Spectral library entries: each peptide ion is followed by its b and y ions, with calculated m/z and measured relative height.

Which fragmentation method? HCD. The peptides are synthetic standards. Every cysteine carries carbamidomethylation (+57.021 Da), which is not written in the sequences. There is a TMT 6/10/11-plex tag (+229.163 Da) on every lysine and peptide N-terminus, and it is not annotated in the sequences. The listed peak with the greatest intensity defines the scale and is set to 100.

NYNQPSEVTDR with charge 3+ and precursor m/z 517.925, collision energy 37
175.119 [42.0] = y1
245.635 [2.0] = y4++
290.146 [4.0] = y2
391.194 [11.0] = y3
402.198 [6.0] = y7++
490.262 [25.0] = y4
507.276 [87.0] = b2
619.305 [15.0] = y5
621.319 [22.0] = b3
706.337 [27.0] = y6
749.378 [7.0] = b4
803.389 [100.0] = y7
931.448 [3.0] = y8

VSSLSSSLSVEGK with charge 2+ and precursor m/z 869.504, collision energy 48
329.239 [100.0] = b1
376.276 [23.0] = y1
416.271 [73.0] = b2
433.297 [54.0] = y2
503.303 [71.0] = b3
562.340 [20.0] = y3
616.387 [26.0] = b4
661.408 [6.0] = y4
703.419 [22.0] = b5
748.440 [9.0] = y5
790.451 [14.0] = b6
861.524 [1.0] = y6
877.483 [13.0] = b7
948.556 [2.0] = y7
990.567 [4.0] = b8
1035.588 [1.0] = y8
1077.599 [4.0] = b9
1122.620 [1.0] = y9

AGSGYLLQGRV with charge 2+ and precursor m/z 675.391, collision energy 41
118.086 [1.1] = y1
274.187 [5.5] = y2
301.207 [31.9] = b1
331.209 [11.0] = y3
358.229 [15.4] = b2
445.261 [13.2] = b3
459.267 [8.8] = y4
502.282 [36.3] = b4
572.352 [7.7] = y5
616.851 [12.1] = b10++
665.346 [100.0] = b5
685.436 [5.5] = y6
778.430 [74.7] = b6
848.499 [2.2] = y7
891.514 [22.0] = b7
905.520 [5.5] = y8
992.552 [4.4] = y9
1019.572 [5.5] = b8
1049.574 [14.3] = y10
1076.594 [5.5] = b9

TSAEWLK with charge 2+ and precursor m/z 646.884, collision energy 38
331.218 [45.0] = b1
376.276 [100.0] = y1
418.250 [32.0] = b2
489.287 [29.0] = b3
489.360 [53.0] = y2
618.330 [99.0] = b4
675.439 [47.0] = y3
804.409 [40.0] = b5
875.519 [11.0] = y5
917.493 [26.0] = b6
962.551 [23.0] = y6

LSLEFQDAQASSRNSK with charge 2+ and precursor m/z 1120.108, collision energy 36
343.254 [57.0] = b1
376.276 [31.0] = y1
430.286 [45.0] = b2
463.308 [8.0] = y2
543.370 [24.0] = b3
577.351 [11.0] = y3
589.328 [44.0] = y9++
672.413 [64.0] = b4
733.452 [4.0] = y4
784.405 [11.0] = y12++
819.481 [20.0] = b5
831.936 [4.0] = b13++
888.958 [3.0] = b14++
905.468 [4.0] = y14++
907.516 [14.0] = y6
932.474 [4.0] = b15++
947.540 [16.0] = b6
948.984 [10.0] = y15++
978.553 [17.0] = y7
1062.567 [73.0] = b7
1106.612 [10.0] = y8
1133.604 [7.0] = b8
1177.649 [100.0] = y9
1261.663 [11.0] = b9
1292.676 [17.0] = y10
1332.700 [8.0] = b10
1420.734 [14.0] = y11
1567.803 [16.0] = y12
1696.845 [9.0] = y13
1809.929 [3.0] = y14
1896.961 [8.0] = y15

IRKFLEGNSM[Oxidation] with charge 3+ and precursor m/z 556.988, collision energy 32
166.053 [24.0] = y1
250.181 [2.0] = b2++
253.085 [16.0] = y2
367.128 [1.0] = y3
424.150 [2.0] = y4
428.810 [2.0] = b3++
558.887 [7.0] = b5++
623.408 [19.0] = b6++
651.919 [21.0] = b7++
663.856 [1.0] = y9++
708.940 [100.0] = b8++
752.456 [38.0] = b9++

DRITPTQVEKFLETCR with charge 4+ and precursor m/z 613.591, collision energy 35
175.119 [83.3] = y1
251.153 [50.0] = b2++
345.197 [50.0] = b1
358.219 [16.7] = b4++
436.197 [50.0] = y3
457.269 [16.7] = b6++
521.298 [33.3] = b7++
542.991 [33.3] = b10+++
565.240 [33.3] = y4
570.832 [33.3] = b8++
591.829 [66.7] = y7++
592.014 [66.7] = b11+++
629.708 [33.3] = b12+++
635.354 [33.3] = b9++
656.350 [66.7] = y8++
672.723 [100.0] = b13+++
678.324 [16.7] = y5
705.884 [66.7] = y9++
706.405 [50.0] = b14+++
759.749 [33.3] = b15+++
769.914 [33.3] = y10++
820.437 [33.3] = y11++
825.392 [16.7] = y6
868.964 [50.0] = y12++

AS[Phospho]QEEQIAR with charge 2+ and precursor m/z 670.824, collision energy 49
175.119 [100.0] = y1
246.156 [20.0] = y2
301.207 [43.0] = b1
359.240 [10.0] = y3
468.206 [2.0] = b2
487.299 [22.0] = y4
596.264 [1.0] = b3
616.341 [13.0] = y5
725.307 [3.0] = b4
745.384 [3.0] = y6
854.349 [2.0] = b5
873.442 [2.0] = y7

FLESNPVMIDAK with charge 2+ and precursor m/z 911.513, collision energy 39
376.276 [28.0] = y1
377.239 [58.0] = b1
447.313 [100.0] = y2
490.323 [31.0] = b2
562.340 [27.0] = y3
619.365 [45.0] = b3
675.424 [16.0] = y4
706.397 [25.0] = b4
806.464 [21.0] = y5
820.440 [49.0] = b5
905.533 [4.0] = y6
917.493 [9.0] = b6
1002.586 [29.0] = y7
1016.561 [16.0] = b7
1116.628 [5.0] = y8
1147.602 [9.0] = b8
1203.661 [7.0] = y9
1260.686 [4.0] = b9
1332.703 [4.0] = y10
1375.713 [10.0] = b10
1445.787 [3.0] = y11
1446.750 [3.0] = b11

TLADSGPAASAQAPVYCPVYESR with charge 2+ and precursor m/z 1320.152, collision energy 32
175.119 [7.7] = y1
262.151 [19.2] = y2
331.218 [23.1] = b1
391.194 [7.7] = y3
444.302 [26.9] = b2
515.339 [23.1] = b3
554.257 [11.5] = y4
630.366 [100.0] = b4
717.398 [23.1] = b5
750.378 [34.6] = y6
774.419 [26.9] = b6
871.472 [3.8] = b7
910.409 [19.2] = y7
942.509 [19.2] = b8
1013.547 [26.9] = b9
1073.472 [15.4] = y8
1100.578 [11.5] = b10
1171.616 [7.7] = b11
1269.593 [46.1] = y10
1299.674 [23.1] = b12
1340.630 [19.2] = y11
1370.711 [26.9] = b13
1468.689 [7.7] = y12
1539.726 [3.8] = y13
1626.758 [11.5] = y14

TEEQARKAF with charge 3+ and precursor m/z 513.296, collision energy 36
166.086 [14.0] = y1
237.123 [12.0] = y2
331.218 [15.0] = b1
375.745 [4.0] = y4++
411.263 [11.0] = y5++
460.260 [64.0] = b2
472.754 [21.0] = b6++
475.293 [60.0] = y6++
539.814 [54.0] = y7++
589.303 [100.0] = b3
594.381 [56.0] = y3
604.335 [29.0] = y8++
717.362 [44.0] = b4
750.482 [4.0] = y4
788.399 [22.0] = b5
944.500 [11.0] = b6

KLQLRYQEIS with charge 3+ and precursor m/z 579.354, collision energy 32
106.050 [19.4] = y1
219.134 [16.1] = y2
294.218 [22.6] = b1++
350.760 [12.9] = b2++
414.789 [22.6] = b3++
471.331 [12.9] = b4++
549.382 [9.7] = b5++
630.913 [19.4] = b6++
694.943 [16.1] = b7++
759.464 [100.0] = b8++
816.006 [12.9] = b9++
908.484 [6.5] = y7
1036.542 [6.5] = y8
1149.626 [6.5] = y9